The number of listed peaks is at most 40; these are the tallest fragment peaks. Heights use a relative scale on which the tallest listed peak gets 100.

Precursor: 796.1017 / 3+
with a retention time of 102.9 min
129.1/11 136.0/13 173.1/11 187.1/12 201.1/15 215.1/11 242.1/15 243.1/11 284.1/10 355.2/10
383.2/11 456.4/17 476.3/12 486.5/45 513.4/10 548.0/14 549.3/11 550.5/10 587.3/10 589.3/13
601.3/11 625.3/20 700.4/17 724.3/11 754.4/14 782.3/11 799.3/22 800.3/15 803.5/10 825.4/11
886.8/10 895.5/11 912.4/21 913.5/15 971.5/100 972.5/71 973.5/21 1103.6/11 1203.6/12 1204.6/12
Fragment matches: y1-H2O 129.1, a2 173.1, b2 201.1, y4 476.3, y9^2 486.5, b10^2 513.4, b11-H2O^2 548.0, y5 589.3, b6 601.3, b7 700.4, b8-NH3 782.3, b8 799.3, y7 803.5, b9-NH3 895.5, b9 912.4, b9 iso1 913.5, y9 971.5, y9 iso1 972.5, y11 1203.6
Shortlist:
* LSSNAQVVLLSATMPADVLEVTK - good, 90%
Formula: C104H180N26O35S; Calculated mass: 2385.2825 Da; Precursor error: +0.3 ppm; Intensity explained: 62%; Backbone bonds with an ion: 11 of 22; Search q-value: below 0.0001; Measured neutral mass: 2385.283 Da

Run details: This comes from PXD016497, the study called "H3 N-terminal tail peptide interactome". The sample comes from Xenopus laevis. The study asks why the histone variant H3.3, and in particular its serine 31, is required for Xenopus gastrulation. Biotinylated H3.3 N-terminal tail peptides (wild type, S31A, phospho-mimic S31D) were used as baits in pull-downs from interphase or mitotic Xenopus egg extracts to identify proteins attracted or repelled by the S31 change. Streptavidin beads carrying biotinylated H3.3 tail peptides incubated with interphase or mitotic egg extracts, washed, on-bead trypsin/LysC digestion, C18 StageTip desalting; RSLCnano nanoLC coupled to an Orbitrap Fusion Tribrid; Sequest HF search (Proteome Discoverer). Experimental condition: material: egg extract; extract: biotinylated H3.3 N-terminal tail peptide pull-down, streptavidin beads. The digestion used trypsin. Fragmentation method: HCD. Expect fragment mass errors of up to 0.5 m/z.